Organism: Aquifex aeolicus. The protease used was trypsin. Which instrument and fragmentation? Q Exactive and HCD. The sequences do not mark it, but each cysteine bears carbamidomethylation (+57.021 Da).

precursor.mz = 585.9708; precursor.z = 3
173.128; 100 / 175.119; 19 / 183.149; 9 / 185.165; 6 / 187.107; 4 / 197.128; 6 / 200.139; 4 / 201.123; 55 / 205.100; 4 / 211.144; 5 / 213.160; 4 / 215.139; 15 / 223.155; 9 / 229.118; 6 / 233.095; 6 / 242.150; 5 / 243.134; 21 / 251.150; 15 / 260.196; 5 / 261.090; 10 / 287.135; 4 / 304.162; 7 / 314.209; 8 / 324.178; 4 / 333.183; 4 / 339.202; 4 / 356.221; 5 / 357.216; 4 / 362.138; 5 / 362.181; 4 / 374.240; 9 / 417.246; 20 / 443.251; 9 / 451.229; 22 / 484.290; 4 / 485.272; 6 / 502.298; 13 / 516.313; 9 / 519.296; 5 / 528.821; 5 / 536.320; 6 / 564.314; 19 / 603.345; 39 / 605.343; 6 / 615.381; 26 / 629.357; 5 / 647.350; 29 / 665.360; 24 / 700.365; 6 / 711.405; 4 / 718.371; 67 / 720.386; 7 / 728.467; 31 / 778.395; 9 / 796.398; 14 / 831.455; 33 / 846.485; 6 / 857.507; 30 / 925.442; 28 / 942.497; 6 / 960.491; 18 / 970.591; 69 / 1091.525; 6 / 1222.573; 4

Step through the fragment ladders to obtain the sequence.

The precursor ion at m/z 585.9708 carries charge 3+, so its neutral mass is 1754.891 Da.

y series read C-terminus first; origin at water plus a proton (19.018):
y1 175.119: +156.101 = R
y2 304.162: +129.043 = E
y3 417.246: +113.084 = L/I
y4 516.313: +99.067 = V
y5 603.345: +87.032 = S
y6 718.371: +115.026 = D
y7 831.455: +113.084 = L/I
y8 960.491: +129.036 = E
Delta (MH+ - last y): 795.41 = a gap of unknown composition

b ions, from the N-terminus, starting at a proton (1.007):
b2 251.150: +250.143 = a mass that would fit H + L/I
b4 451.229: +200.079 = a mass that would fit A + E
b5 564.314: +113.085 = L/I
b6 665.360: +101.046 = T
b7 796.398: +131.038 = M
b8 925.442: +129.044 = E

Combined: <250.143><200.079>LTMELDSVLER. These steps give only the mass of each gap. Read L as L or I.

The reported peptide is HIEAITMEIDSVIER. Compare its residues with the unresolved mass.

250.143 Da is HI, whose residues add up to 250.143.
200.079 Da is EA, whose residues add up to 200.080.
The peptide's calculated mass is 1754.887 Da.

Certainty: high, 99%
Ions assigned: {"175.119": "y1", "185.165": "int VI-CO", "187.107": "int SV", "197.128": "int IT-H2O", "201.123": "int ID-CO", "205.100": "int TM-CO", "213.160": "int VI", "215.139": "int IT", "223.155": "a2", "229.118": "int ID", "233.095": "int TM", "243.134": "int IE", "251.150": "b2", "261.090": "int ME", "287.135": "y2-NH3", "304.162": "y2", "324.178": "b6-H2O^2", "333.183": "b6^2", "362.138": "int TME", "362.181": "b3-H2O", "417.246": "y3", "451.229": "b4", "516.313": "y4", "536.320": "a5", "564.314": "b5", "603.345": "y5", "647.350": "b6-H2O", "665.360": "b6", "700.365": "y6-H2O", "718.371": "y6", "778.395": "b7-H2O", "796.398": "b7", "831.455": "y7", "925.442": "b8", "942.497": "y8-H2O", "960.491": "y8", "1222.573": "b11-H2O"}